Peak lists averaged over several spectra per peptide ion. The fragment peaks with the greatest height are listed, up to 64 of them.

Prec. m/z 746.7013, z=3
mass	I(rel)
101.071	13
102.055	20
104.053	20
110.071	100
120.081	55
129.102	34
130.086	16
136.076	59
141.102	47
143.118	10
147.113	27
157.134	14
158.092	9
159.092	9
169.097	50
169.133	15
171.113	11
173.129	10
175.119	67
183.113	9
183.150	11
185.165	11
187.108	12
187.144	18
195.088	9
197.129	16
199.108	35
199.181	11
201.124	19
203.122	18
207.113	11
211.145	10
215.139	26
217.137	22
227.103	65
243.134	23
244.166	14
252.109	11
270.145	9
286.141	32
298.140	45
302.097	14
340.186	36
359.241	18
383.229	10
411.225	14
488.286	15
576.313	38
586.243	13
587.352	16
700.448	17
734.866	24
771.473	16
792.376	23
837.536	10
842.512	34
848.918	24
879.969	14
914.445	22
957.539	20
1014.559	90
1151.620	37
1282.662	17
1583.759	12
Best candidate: APELMIDGEMHGDAALVEAIR [near certain, 99%]
Chemical formula: C95H156N26O32S2
Matched intensity: 67%
Backbone bonds with an ion: 16 of 20
From protein: NADP-dependent malic enzyme (maeB, P76558)
Residues whose order the peaks leave open: A1-P2, G8-E9, A15-L16, A19-I20
Peak annotations: Imm-E 102.055, Imm-M 104.053, Imm-H 110.071, a2 141.102, y1-NH3 158.092, b2 169.097, y1 175.119, int(HG) 195.088, int(PE-CO) 199.108, int(EL-CO) 215.139, int(PE) 227.103, int(EL) 243.134, a3 270.145, int(IDG) 286.141, b3 298.140, int(DGE) 302.097, int(PEL) 340.186, y3 359.241, a4 383.229, b4 411.225, y4 488.286, y11^2 576.313, y5 587.352, y14^2 734.866, y7 771.473, y15^2 792.376, y8 842.512, y16^2 848.918, y17^2 914.445, y9 957.539, y10 1014.559, y11 1151.620, y12 1282.662, y15 1583.759

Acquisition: In terms of species, the sample is from Escherichia coli. Fragmentation: HCD.